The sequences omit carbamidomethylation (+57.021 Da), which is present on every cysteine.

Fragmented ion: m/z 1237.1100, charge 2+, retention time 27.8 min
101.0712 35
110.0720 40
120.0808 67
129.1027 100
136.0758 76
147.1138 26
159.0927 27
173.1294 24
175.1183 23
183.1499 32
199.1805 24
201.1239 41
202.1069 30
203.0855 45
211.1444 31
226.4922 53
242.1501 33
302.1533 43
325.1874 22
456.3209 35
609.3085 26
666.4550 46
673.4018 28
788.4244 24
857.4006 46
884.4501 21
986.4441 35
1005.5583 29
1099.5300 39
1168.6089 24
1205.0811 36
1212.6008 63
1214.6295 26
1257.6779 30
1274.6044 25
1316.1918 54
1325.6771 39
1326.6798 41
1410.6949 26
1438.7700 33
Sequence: MAVFGGDDLELILLELDDETHK
Posterior probability: 90%
Alternative assignments: n/a
Molecular formula: C109H173N25O38S
Precursor error: -1.6 ppm
Matched intensity: 41%
Cleavages seen: 9 of 21
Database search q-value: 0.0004
Taxon: Saccharomyces cerevisiae
Measured neutral mass: 2472.205 Da
Assigned peaks: {"147.1138": "y1", "857.4006": "y7", "986.4441": "y8", "1099.5300": "y9", "1212.6008": "y10", "1325.6771": "y11", "1438.7700": "y12", "203.0855": "b2", "302.1533": "b3", "129.1027": "y1-H2O", "110.0720": "immonium H", "120.0808": "immonium F", "1326.6798": "y11 isotope"}

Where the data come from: Material from Saccharomyces cerevisiae was analysed. The sample: strain: W303 background; material: cell extract immunoprecipitate; time: mid S-phase; extract: IgG immunoprecipitation, gel lane cut into 40 slices. The sample was digested using trypsin. Instrument | Orbitrap Exploris 480.